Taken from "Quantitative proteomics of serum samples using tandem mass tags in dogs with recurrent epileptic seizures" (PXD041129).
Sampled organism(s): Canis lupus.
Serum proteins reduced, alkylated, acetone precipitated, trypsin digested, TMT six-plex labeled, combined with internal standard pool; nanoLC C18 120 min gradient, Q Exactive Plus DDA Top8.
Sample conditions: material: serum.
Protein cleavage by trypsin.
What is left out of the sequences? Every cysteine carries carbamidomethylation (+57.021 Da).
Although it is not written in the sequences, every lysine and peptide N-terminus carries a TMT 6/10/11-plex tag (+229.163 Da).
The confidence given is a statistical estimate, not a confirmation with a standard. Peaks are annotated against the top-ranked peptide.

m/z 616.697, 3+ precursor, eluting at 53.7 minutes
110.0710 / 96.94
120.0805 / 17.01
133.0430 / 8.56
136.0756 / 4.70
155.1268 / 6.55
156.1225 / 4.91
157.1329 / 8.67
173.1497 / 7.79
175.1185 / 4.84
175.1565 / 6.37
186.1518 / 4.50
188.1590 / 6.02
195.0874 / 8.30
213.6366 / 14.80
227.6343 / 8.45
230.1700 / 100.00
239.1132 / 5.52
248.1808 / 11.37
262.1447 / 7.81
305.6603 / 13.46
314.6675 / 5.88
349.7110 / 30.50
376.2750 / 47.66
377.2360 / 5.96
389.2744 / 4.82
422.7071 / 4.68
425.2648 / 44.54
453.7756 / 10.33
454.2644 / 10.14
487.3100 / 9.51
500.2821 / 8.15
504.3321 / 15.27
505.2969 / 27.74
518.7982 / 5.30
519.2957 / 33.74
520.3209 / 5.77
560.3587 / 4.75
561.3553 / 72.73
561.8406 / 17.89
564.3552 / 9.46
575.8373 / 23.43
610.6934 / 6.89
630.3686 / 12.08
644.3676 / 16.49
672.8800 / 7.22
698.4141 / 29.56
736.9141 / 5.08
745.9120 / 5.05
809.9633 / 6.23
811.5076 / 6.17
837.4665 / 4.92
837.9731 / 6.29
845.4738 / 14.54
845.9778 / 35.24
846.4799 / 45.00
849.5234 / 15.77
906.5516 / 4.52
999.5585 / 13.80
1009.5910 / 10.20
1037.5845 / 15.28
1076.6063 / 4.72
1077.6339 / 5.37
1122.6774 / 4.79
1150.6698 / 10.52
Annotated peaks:
ion	m/z
y1 +K	376.2750
y2 +Q	504.3321
y3 +G	561.3553
y4 +H	698.4141
y4++	349.7110
y7 +GML	999.5585
y7++	500.2821
b1 +F	377.2360
b3 +KD	849.5234
b3++	425.2648
b4 +G	906.5516
b4++	453.7756
b5 +M	1037.5845
b5++	519.2957
b6 +L	1150.6698
b6++	575.8373
b7++ +H	644.3676
b8++ +G	672.8800
b9++ +Q	736.9141
y2-NH3	487.3100
a5	1009.5910
a6	1122.6774
parent-H2O+++	610.6934
int. HG	195.0874
H immonium	110.0710
F immonium	120.0805
whole tag	230.1700
Assignment: FKDGMLHGQK [very strong]
Mods: only the fixed ones; Formula: C75[13C]12H141N18[15N]3O20S; Calculated monoisotopic mass: 1847.0696 Da; Explained intensity: 64%; Protein: Beta-2-glycoprotein 1 (APOH, P33703); Protein positions: 286-295